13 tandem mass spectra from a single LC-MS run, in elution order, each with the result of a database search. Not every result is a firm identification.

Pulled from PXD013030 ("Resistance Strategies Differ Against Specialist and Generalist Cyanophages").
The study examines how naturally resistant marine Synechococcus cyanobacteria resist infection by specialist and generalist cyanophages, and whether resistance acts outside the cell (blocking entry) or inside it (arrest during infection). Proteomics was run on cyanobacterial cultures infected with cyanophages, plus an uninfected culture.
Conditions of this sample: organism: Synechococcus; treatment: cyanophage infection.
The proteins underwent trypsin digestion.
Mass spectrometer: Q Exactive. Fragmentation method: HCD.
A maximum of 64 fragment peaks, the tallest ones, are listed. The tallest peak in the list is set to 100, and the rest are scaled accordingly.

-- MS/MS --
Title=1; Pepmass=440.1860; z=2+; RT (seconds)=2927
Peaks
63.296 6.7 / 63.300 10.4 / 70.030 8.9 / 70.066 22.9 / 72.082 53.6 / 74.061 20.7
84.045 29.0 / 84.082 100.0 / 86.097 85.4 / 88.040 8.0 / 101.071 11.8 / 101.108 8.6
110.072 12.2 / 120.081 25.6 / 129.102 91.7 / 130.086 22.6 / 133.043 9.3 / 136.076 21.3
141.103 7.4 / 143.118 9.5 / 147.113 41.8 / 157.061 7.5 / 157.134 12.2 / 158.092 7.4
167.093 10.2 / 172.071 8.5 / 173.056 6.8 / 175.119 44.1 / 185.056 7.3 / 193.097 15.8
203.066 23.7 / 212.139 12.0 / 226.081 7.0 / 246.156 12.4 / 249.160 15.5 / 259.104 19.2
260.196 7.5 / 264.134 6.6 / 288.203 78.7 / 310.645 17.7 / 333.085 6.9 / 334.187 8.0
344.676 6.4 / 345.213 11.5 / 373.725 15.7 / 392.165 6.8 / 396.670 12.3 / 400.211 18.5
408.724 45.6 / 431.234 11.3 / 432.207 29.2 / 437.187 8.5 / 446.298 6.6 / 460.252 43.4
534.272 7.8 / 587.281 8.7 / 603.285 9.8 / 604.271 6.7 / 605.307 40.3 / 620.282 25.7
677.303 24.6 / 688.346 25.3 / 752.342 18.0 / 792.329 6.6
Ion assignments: [(175.119, "y1 +R"), (288.203, "y2 +L"), (460.252, "y4 +GD"), (620.282, "y5 +C(cam)"), (310.645, "y5(2+)"), (677.303, "y6 +G"), (792.329, "y7 +N(deam)"), (396.670, "y7(2+)"), (203.066, "b2 +SN(deam)"), (158.092, "y1-NH3"), (185.056, "b2-H2O"), (333.085, "internal N(deam)GC(cam)"), (86.097, "L/I immonium"), (88.040, "D immonium"), (133.043, "C(cam) immonium")]
Candidate sequences:
1. SN(deam)GC(cam)GDLR, probability 0.99
Mods: deamidation on N2 and carbamidomethylation on C4
Calculated mass: 878.3552 Da
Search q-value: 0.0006
Order not fixed by the main ion series: G5-D6

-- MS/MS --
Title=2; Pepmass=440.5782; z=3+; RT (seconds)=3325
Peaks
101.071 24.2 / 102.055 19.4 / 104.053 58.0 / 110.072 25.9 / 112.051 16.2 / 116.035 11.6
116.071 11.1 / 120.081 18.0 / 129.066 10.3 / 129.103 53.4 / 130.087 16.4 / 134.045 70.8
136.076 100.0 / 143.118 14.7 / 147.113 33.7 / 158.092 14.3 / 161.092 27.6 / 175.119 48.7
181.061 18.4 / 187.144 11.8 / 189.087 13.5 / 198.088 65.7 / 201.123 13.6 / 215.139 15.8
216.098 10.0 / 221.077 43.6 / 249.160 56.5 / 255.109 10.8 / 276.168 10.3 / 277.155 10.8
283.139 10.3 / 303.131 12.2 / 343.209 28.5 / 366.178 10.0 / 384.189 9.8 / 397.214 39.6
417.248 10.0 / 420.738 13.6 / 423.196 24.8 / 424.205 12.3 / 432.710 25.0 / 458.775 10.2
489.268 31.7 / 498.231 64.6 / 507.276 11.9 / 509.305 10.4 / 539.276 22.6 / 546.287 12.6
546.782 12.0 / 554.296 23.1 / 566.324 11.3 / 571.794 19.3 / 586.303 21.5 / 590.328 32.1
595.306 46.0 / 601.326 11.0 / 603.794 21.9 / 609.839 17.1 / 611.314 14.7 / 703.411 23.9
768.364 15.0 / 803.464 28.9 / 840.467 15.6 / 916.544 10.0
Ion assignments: [(147.113, "y1 +K"), (803.464, "y6"), (916.544, "y7 +I"), (458.775, "y7(2+)"), (509.305, "y8(2+) +T"), (566.324, "y9(2+) +N"), (609.839, "y10(2+) +S"), (189.087, "b2 +TS"), (303.131, "b3 +N"), (129.103, "y1-H2O"), (130.087, "y1-NH3"), (601.326, "y10-NH3(2+)"), (161.092, "a2"), (101.071, "Q immonium"), (102.055, "E immonium")]
Candidate sequences:
1. TSNTITK(cam)EQLK, probability 0.30
2. TSNTITKE(cam)QLK, probability 0.05
3. none of these, probability 0.65

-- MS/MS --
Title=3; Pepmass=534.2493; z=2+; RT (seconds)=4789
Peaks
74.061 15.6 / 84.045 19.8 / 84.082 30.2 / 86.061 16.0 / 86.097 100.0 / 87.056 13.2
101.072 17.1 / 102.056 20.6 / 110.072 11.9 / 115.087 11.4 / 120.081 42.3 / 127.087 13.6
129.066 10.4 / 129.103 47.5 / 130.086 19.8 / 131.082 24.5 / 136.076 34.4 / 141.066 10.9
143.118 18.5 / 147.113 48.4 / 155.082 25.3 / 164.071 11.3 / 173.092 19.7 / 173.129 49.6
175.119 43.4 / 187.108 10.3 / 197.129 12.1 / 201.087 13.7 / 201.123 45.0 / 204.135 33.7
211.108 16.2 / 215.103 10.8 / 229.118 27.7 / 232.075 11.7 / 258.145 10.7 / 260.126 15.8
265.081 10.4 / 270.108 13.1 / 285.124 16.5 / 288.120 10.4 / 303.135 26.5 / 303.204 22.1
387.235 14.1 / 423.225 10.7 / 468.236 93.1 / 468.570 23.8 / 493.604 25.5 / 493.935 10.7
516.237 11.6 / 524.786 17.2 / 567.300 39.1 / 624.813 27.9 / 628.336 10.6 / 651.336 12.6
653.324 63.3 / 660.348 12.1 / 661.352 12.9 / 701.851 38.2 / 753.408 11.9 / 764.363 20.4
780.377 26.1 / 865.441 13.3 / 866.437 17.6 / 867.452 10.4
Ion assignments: [(147.113, "y1 +K"), (423.225, "y3 +FE"), (651.336, "y5 +VE"), (780.377, "y6 +E"), (288.120, "b2 +(cam)-TE"), (129.103, "y1-H2O"), (130.086, "y1-NH3"), (258.145, "y2-H2O"), (270.108, "b2-H2O"), (131.082, "a1"), (260.126, "a2"), (74.061, "T immonium"), (84.045, "E-H2O immonium"), (84.082, "K-NH3 immonium"), (102.056, "E immonium"), (120.081, "F immonium")]
Candidate sequences:
1. (cam)-TEEVEFEK, probability 0.70
2. none of these, probability 0.30

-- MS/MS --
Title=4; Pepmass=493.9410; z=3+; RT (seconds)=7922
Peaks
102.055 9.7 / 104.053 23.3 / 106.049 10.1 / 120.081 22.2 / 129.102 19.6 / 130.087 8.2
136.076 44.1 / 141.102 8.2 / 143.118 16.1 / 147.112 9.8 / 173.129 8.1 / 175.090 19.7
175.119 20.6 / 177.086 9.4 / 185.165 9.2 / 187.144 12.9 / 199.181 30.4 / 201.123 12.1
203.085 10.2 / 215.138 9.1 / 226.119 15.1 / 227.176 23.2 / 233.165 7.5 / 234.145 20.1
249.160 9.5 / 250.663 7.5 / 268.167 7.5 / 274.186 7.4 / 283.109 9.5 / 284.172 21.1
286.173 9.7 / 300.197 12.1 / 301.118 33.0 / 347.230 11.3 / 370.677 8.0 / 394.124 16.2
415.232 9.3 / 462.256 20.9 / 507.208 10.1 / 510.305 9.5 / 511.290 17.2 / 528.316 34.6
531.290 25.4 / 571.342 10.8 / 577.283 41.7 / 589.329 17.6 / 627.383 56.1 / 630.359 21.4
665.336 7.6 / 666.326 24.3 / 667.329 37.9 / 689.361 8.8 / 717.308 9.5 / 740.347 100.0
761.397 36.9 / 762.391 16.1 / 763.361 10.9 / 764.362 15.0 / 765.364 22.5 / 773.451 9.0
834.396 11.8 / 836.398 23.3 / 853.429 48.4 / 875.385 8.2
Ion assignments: [(147.112, "y1 +K"), (234.145, "y2 +S"), (347.230, "y3 +L"), (462.256, "y4 +D"), (577.283, "y5 +D"), (740.347, "y6 +Y"), (370.677, "y6(2+)"), (853.429, "y7 +I"), (415.232, "b4"), (528.316, "b5 +L"), (627.383, "b6 +V"), (129.102, "y1-H2O"), (130.087, "y1-NH3"), (836.398, "y7-NH3"), (226.119, "b2-NH3"), (510.305, "b5-H2O"), (511.290, "b5-NH3"), (394.124, "internal YDD"), (507.208, "internal IYDD"), (136.076, "Y immonium")]
Candidate sequences:
1. GK(cam)ATLVIYDDLSK, probability 0.45
2. (cam)-GKATLVIYDDLSK, probability 0.25
3. none of these, probability 0.30

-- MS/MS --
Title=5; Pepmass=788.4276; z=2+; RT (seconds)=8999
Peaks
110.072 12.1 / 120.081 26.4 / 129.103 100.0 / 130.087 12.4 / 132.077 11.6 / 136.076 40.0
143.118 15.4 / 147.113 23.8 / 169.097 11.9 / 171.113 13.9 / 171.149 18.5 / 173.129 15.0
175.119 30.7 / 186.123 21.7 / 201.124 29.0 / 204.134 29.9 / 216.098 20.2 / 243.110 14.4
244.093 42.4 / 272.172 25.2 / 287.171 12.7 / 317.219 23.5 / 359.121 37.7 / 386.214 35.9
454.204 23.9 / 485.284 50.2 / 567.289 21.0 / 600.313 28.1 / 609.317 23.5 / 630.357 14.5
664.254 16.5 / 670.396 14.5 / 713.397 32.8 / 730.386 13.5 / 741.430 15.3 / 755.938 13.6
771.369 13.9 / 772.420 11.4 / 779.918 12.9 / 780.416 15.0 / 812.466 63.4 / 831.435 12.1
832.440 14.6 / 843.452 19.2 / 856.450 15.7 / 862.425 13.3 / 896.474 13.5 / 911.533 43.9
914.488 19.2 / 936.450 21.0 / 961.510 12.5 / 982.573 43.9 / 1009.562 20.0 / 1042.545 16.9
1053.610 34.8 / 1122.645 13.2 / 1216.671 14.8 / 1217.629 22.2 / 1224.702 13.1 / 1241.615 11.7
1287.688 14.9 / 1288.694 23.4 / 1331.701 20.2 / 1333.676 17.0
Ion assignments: [(147.113, "y1 +K"), (204.134, "y2 +G"), (317.219, "y3 +L"), (896.474, "y8"), (1009.562, "y9 +L"), (1122.645, "y10 +L"), (630.357, "y11(2+) +H"), (454.204, "b4"), (567.289, "b5 +L"), (129.103, "y1-H2O"), (130.087, "y1-NH3"), (186.123, "y2-H2O"), (1241.615, "b11-H2O"), (110.072, "H immonium"), (136.076, "Y immonium")]
Candidate sequences:
1. (cam)-TSAHLLTYDSILGK, probability 0.55
2. TSAH(cam)LLTYDSILGK, probability 0.05
3. none of these, probability 0.40

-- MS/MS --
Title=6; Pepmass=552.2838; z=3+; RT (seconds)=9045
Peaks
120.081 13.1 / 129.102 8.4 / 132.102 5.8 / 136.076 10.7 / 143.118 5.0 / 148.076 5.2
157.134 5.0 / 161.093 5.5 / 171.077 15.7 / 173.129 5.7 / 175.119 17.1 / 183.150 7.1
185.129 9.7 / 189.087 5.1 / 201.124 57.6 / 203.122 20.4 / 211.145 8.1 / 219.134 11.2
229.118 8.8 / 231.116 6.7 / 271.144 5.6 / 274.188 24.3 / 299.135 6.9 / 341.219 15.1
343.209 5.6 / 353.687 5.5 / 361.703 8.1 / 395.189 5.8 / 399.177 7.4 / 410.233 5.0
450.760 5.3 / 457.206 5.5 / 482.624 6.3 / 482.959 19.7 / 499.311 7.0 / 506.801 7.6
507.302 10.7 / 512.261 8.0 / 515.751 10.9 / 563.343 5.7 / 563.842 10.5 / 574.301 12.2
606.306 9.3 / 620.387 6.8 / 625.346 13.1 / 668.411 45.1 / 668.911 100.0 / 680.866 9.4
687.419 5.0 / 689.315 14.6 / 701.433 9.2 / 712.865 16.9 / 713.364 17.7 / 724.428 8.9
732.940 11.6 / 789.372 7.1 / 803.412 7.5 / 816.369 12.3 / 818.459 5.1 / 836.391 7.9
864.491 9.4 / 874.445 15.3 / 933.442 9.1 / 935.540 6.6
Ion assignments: [(175.119, "y1 +R"), (701.433, "y6"), (864.491, "y7 +Y"), (935.540, "y8 +A"), (606.306, "y10(2+) +M(ox)E"), (712.865, "y13(2+) +GGV"), (229.118, "b2 +DL"), (680.866, "y13-CH4SO(2+)"), (201.124, "a2"), (136.076, "Y immonium"), (713.364, "y13(2+) M+1")]
Candidate sequences:
1. DLGGVM(ox)EAYGEVLKR at M+2, probability 0.75
2. none of these, probability 0.25

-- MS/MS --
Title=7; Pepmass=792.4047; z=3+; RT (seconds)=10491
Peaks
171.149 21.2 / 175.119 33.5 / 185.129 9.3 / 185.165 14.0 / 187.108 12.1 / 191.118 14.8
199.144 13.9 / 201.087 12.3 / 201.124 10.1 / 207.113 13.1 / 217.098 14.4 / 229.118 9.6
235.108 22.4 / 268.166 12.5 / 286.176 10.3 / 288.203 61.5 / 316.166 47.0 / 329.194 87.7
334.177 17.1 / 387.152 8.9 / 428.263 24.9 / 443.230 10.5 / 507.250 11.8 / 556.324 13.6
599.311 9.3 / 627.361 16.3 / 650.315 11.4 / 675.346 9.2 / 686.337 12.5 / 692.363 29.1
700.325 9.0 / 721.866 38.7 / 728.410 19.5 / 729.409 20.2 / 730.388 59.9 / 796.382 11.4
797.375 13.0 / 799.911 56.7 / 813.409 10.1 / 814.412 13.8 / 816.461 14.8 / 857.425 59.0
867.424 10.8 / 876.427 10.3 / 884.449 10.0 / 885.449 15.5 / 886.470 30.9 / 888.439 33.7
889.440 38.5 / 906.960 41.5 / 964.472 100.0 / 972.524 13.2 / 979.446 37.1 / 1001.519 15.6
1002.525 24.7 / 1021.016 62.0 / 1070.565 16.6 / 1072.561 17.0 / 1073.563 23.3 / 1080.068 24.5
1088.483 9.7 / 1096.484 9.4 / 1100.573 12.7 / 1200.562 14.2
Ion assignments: [(175.119, "y1 +R"), (288.203, "y2 +L"), (721.866, "y12(2+)"), (799.911, "y14(2+) +GV"), (857.425, "y15(2+) +D"), (906.960, "y16(2+) +V"), (964.472, "y17(2+) +D"), (1021.016, "y18(2+) +I"), (235.108, "b2 +FS"), (334.177, "b3 +V"), (443.230, "y4-NH3"), (700.325, "y6-H2O"), (217.098, "b2-H2O"), (316.166, "b3-H2O"), (884.449, "b16-H2O(2+)"), (207.113, "a2"), (187.108, "internal SV"), (201.124, "internal ID-CO"), (229.118, "internal ID"), (387.152, "internal DVDG")]
Candidate sequences:
1. FSVIDVDGVPTLQREEEGDLR at M+1, probability 0.90
Mods: none
Calculated mass: 2373.1812 Da
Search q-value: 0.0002
Order not fixed by the main ion series: F1-S2, G8-V9, P10-D19

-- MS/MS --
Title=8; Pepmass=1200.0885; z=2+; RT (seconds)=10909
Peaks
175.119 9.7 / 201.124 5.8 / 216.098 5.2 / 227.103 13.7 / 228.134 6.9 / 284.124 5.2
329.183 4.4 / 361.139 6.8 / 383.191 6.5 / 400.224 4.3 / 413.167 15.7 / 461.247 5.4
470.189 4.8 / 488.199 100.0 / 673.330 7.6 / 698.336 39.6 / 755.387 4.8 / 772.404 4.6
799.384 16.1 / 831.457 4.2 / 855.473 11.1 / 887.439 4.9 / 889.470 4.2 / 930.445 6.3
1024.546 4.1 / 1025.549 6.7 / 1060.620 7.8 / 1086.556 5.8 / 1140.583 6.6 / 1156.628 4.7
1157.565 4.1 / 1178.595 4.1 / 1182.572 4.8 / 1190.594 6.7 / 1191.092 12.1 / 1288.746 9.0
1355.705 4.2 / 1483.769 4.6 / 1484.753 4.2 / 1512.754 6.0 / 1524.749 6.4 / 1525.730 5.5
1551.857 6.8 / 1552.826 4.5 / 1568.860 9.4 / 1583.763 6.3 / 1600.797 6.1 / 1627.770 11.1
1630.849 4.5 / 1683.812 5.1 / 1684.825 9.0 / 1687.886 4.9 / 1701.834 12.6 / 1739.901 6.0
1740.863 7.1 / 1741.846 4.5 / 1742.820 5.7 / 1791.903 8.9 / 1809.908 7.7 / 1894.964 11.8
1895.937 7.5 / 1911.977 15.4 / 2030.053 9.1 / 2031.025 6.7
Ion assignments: [(488.199, "y5"), (698.336, "y7 +PL"), (799.384, "y8 +T"), (1512.754, "y14"), (1627.770, "y15 +N(deam)"), (1740.863, "y16 +L"), (216.098, "b2 +QS"), (329.183, "b3 +L"), (400.224, "b4 +A"), (772.404, "b7 +MQL"), (887.439, "b8 +N(deam)"), (1600.797, "b14"), (1701.834, "b15 +T"), (1911.977, "b17 +PL"), (470.189, "y5-H2O"), (383.191, "b4-NH3"), (755.387, "b7-NH3"), (1583.763, "b14-NH3"), (1683.812, "b15-H2O"), (1684.825, "b15-NH3"), (1894.964, "b17-NH3"), (1191.092, "parent-H2O(2+)"), (201.124, "internal SL"), (227.103, "internal PE"), (284.124, "internal PEG"), (413.167, "internal PEGE")]
Candidate sequences:
1. QSLAMQLN(deam)EKLEDVTPLPEGEG, probability 0.90
Mods: deamidation on N8
Calculated mass: 2398.1574 Da
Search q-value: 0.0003
Order not fixed by the main ion series: Q1-S2, M5-Q6, E9-V14, P16-L17, P18-G22

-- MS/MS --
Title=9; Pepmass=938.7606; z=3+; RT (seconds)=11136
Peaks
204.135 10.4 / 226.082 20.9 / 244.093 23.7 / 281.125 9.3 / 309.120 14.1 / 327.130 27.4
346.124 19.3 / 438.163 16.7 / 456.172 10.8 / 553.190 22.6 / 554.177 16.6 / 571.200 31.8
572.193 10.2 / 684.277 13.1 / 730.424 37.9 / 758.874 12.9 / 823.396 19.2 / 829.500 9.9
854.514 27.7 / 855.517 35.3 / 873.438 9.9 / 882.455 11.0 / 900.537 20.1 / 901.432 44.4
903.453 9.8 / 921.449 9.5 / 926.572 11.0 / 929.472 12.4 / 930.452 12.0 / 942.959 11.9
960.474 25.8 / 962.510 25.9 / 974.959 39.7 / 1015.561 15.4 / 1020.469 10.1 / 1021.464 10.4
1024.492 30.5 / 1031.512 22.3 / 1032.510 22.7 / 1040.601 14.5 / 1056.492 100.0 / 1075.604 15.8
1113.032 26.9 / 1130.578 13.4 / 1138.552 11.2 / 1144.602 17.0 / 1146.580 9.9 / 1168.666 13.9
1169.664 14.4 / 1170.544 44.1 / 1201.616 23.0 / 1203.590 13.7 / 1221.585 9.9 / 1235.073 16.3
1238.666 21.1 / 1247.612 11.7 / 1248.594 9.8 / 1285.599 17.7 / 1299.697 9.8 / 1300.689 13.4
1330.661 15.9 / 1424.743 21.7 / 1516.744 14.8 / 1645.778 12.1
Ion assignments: [(730.424, "y6"), (829.500, "y7 +V"), (900.537, "y8 +A"), (1015.561, "y9 +D"), (1130.578, "y10 +D"), (1201.616, "y11 +A"), (1330.661, "y12 +E"), (1516.744, "y13 +W"), (758.874, "y13(2+)"), (1645.778, "y14 +E"), (823.396, "y14(2+)"), (901.432, "y16(2+) +GV"), (974.959, "y17(2+) +M(ox)"), (1056.492, "y18(2+) +Y"), (1113.032, "y19(2+) +I"), (1170.544, "y20(2+) +D"), (1235.073, "y21(2+) +E"), (1285.599, "y22(2+) +T"), (244.093, "b2 +EN"), (942.959, "y17-CH4SO(2+)"), (1024.492, "y18-CH4SO(2+)"), (1138.552, "y20-CH4SO(2+)"), (226.082, "b2-H2O"), (327.130, "b3-H2O"), (456.172, "b4-H2O"), (571.200, "b5-H2O"), (572.193, "b5-NH3"), (684.277, "b6-H2O"), (346.124, "internal TED")]
Candidate sequences:
1. ENTEDIYM(ox)GVEWEADDAVGQELRK at M+1, probability 0.99
Mods: oxidation on M8
Calculated mass: 2812.2498 Da
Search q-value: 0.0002
Order not fixed by the main ion series: E1-N2, G9-V10, G19-K24

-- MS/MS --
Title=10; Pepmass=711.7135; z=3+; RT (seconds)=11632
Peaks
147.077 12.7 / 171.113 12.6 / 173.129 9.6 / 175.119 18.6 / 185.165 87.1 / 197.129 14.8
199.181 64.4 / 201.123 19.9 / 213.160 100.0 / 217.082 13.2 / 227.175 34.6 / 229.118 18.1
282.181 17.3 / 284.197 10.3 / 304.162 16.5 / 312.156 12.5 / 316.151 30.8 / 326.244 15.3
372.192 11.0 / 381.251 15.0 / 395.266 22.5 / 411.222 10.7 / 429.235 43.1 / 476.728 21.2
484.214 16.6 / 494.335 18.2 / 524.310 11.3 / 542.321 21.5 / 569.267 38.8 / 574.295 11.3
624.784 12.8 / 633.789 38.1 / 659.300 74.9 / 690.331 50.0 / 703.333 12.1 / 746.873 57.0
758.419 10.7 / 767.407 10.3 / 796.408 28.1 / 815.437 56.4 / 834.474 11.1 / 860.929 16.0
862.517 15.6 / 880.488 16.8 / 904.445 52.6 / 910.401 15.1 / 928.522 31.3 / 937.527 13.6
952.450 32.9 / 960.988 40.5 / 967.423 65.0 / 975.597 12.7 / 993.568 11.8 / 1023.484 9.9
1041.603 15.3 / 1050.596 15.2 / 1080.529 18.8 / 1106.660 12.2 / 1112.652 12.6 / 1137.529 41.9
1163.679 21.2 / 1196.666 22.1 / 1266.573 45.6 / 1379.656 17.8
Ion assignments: [(175.119, "y1 +R"), (304.162, "y2 +E"), (659.300, "y5 +PEE"), (910.401, "y7 +GH(cam)"), (967.423, "y8 +G"), (484.214, "y8(2+)"), (1137.529, "y10 +GI"), (569.267, "y10(2+)"), (1266.573, "y11 +E"), (633.789, "y11(2+)"), (1379.656, "y12 +I"), (690.331, "y12(2+)"), (746.873, "y13(2+) +L"), (796.408, "y14(2+) +V"), (860.929, "y15(2+) +E"), (904.445, "y16(2+) +S"), (960.988, "y17(2+) +I"), (213.160, "b2 +VL"), (326.244, "b3 +I"), (542.321, "b5 +SE"), (624.784, "y11-H2O(2+)"), (395.266, "b4-H2O"), (524.310, "b5-H2O"), (185.165, "a2"), (171.113, "internal GI"), (173.129, "internal IS-CO"), (199.181, "internal LI-CO"), (201.123, "internal IS"), (217.082, "internal SE"), (227.175, "internal LI"), (229.118, "internal EV"), (316.151, "internal SEV"), (429.235, "internal ISEV")]
Candidate sequences:
1. VLISEVLIEGIGGH(cam)PEEER, probability 0.75
2. none of these, probability 0.25

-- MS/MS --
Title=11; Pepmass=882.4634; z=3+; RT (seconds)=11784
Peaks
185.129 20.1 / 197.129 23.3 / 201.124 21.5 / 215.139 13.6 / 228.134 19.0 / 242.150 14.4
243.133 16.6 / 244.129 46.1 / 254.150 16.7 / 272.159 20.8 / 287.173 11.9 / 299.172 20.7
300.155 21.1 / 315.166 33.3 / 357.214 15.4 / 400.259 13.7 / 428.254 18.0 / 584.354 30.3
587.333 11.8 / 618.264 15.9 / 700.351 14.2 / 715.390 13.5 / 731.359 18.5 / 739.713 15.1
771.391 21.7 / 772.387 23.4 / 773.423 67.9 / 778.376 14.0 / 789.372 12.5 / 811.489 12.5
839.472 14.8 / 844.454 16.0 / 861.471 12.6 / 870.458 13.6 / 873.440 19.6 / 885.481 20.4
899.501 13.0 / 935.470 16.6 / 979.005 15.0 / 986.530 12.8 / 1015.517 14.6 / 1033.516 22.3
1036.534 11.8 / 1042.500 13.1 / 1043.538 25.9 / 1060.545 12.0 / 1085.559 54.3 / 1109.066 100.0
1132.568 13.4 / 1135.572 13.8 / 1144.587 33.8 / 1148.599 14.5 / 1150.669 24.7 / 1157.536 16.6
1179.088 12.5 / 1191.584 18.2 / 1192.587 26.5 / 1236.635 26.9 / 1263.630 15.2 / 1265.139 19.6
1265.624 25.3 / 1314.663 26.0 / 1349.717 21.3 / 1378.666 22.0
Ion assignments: [(1085.559, "y9"), (772.387, "y13(2+)"), (979.005, "y18(2+)"), (1060.545, "y19(2+) +Y"), (1109.066, "y20(2+) +P"), (1144.587, "y21(2+) +A"), (244.129, "b3 +SGV"), (357.214, "b4 +I"), (428.254, "b5 +A"), (584.354, "y5-H2O"), (1135.572, "y21-H2O(2+)"), (1191.584, "b23-NH3(2+)"), (400.259, "a5"), (300.155, "internal EAV"), (315.166, "internal GGSL")]
Candidate sequences:
1. SGVIAPYGGSLVDLMVPQEEREAVK at M+1, probability 0.90
Mods: none
Calculated mass: 2643.3578 Da
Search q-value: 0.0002
Order not fixed by the main ion series: S1-V3, G8-V12, D13-V16, P17-K25

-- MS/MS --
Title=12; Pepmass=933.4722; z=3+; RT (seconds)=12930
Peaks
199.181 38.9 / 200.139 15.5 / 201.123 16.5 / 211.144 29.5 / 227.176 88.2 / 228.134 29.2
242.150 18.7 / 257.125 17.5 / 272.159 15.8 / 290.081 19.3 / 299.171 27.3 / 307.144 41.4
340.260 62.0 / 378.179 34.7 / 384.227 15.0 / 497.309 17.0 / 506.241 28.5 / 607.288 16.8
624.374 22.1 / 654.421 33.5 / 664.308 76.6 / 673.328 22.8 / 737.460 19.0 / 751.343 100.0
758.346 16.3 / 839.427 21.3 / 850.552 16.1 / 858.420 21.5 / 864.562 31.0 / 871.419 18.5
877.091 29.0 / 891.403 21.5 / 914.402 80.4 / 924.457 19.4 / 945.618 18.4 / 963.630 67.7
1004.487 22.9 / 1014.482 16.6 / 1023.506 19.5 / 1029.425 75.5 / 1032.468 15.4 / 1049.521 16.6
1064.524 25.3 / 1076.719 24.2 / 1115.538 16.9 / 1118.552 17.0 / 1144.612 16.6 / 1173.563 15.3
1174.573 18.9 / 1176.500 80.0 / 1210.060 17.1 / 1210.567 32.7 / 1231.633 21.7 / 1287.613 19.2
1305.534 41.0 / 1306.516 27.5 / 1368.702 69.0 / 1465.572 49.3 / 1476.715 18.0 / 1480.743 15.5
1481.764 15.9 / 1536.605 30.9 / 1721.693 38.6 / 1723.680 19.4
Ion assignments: [(307.144, "y2 +C(cam)K"), (378.179, "y3 +A"), (506.241, "y4 +Q"), (607.288, "y5 +T"), (664.308, "y6 +G"), (751.343, "y7 +S"), (914.402, "y8 +Y"), (1029.425, "y9 +D"), (1176.500, "y10 +F"), (1305.534, "y11 +E"), (1465.572, "y12 +C(cam)"), (1536.605, "y13 +A"), (1721.693, "y15 +GQ"), (227.176, "b2 +IL"), (340.260, "b3 +L"), (654.421, "b7"), (864.562, "b9 +PI"), (963.630, "b10 +V"), (1076.719, "b11 +I"), (945.618, "b10-H2O"), (199.181, "a2"), (211.144, "internal PI"), (257.125, "internal GQA"), (290.081, "internal C(cam)E"), (299.171, "internal IGQ")]
Candidate sequences:
1. ILLLGSGPIVIGQAC(cam)EFDYSGTQAC(cam)K at M+1, probability 0.99
Mods: carbamidomethylation on C15 and carbamidomethylation on C25
Calculated mass: 2796.3826 Da
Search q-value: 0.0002
Order not fixed by the main ion series: L4-G7, P8-I9, G12-Q13, C25-K26

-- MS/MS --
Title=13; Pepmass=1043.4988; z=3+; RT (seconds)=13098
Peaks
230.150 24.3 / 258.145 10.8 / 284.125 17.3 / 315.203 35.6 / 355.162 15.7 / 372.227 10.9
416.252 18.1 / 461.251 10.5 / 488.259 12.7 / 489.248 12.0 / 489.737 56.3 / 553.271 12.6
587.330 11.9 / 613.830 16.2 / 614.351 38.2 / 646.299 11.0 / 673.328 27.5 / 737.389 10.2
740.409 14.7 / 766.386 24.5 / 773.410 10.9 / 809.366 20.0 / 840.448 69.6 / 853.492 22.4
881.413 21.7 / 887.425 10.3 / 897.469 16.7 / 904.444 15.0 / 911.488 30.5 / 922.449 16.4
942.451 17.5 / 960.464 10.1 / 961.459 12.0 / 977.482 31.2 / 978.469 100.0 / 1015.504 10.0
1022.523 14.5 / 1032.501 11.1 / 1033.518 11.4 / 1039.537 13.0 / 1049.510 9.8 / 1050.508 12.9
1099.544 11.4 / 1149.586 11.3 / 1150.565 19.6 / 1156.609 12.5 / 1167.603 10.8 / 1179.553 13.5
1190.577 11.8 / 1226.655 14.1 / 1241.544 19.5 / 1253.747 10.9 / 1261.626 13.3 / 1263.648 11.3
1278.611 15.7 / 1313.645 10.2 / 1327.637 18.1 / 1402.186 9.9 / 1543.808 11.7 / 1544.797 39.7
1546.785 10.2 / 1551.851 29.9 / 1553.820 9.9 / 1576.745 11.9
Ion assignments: [(315.203, "y3 +PAK"), (416.252, "y4 +T"), (614.351, "y6 +PT"), (840.448, "y8 +PE"), (911.488, "y9 +A"), (1039.537, "y10 +Q"), (1167.603, "y11 +Q"), (1327.637, "y12 +C(cam)"), (258.145, "b2 +(cam)-SI"), (646.299, "b6"), (809.366, "b7 +Y"), (922.449, "b8 +L"), (1050.508, "b10 +GA"), (1179.553, "b11 +E"), (1278.611, "b12 +V"), (1022.523, "y10-NH3"), (1149.586, "y11-H2O"), (1150.565, "y11-NH3"), (904.444, "b8-H2O"), (961.459, "b9-H2O"), (1032.501, "b10-H2O"), (230.150, "a2")]
Candidate sequences:
1. (cam)-SITGTEYLGAEVFQTFC(cam)QQAPEPTTPAK, probability 0.55
2. none of these, probability 0.45